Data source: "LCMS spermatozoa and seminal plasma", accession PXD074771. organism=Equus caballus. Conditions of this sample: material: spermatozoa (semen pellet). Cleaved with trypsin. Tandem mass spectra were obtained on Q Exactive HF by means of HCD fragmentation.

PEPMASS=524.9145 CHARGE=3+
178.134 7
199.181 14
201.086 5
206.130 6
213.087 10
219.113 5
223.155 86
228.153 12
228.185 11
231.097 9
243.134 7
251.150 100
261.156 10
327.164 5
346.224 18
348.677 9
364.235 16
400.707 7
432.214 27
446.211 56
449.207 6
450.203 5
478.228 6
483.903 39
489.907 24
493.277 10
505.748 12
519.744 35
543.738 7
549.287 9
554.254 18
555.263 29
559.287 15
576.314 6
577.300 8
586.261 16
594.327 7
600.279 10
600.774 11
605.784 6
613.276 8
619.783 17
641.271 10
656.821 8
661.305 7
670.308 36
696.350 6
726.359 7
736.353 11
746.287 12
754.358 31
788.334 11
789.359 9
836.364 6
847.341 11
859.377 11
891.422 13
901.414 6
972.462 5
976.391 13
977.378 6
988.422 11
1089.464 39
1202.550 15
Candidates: {"MREHVMNEVDANK": 0.90}
PTMs: none; Backbone bonds with an ion: 4 of 12; Neutral mass: 1571.722 Da; Stretches of unproven order: M1-H4, N7-A11, N12-K13
Annotated peaks: 261.156: y2, 789.359: y7, 554.254: b4, 327.164: b5^2